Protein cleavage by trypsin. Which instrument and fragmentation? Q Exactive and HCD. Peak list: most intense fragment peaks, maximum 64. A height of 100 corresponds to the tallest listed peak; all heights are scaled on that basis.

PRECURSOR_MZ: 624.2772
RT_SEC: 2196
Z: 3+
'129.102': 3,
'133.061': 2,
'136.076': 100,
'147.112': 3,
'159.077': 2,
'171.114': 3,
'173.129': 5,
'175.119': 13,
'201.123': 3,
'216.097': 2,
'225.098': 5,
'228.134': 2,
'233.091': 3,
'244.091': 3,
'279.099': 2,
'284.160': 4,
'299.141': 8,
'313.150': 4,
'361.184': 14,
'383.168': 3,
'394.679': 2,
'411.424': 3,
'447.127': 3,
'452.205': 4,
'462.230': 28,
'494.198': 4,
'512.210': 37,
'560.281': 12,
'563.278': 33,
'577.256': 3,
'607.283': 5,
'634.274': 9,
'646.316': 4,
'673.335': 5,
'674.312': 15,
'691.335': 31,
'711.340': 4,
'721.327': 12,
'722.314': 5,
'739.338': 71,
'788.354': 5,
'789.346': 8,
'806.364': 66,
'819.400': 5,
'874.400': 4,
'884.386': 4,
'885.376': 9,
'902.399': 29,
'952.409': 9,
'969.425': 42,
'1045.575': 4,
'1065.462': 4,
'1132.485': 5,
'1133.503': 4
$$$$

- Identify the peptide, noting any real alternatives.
    HSGTELNYYDQTTGER (99%)

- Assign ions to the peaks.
  136.076  Y immonium
159.077  GT internal
175.119  y1
216.097  DQ-CO internal
225.098  b2
228.134  LN internal
244.091  DQ internal
279.099  YD internal
313.150  b6++
361.184  y3
383.168  b4
394.679  y7-H2O++
462.230  y4
494.198  b5-H2O
512.210  b5
563.278  y5
607.283  b6-H2O
674.312  y6-NH3
691.335  y6
711.340  a7
721.327  b7-H2O
722.314  b7-NH3
739.338  b7
788.354  y7-H2O
806.364  y7
874.400  a8
884.386  b8-H2O
885.376  b8-NH3
902.399  b8
969.425  y8
1065.462  b9
1132.485  y9

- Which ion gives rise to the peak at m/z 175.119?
  m/z 175.119 is labelled y1, which refers to the last residue (R), charge 1+.

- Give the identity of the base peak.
  The ion Y immonium gives the peak at m/z 136.076; it corresponds to the immonium ion of tyrosine.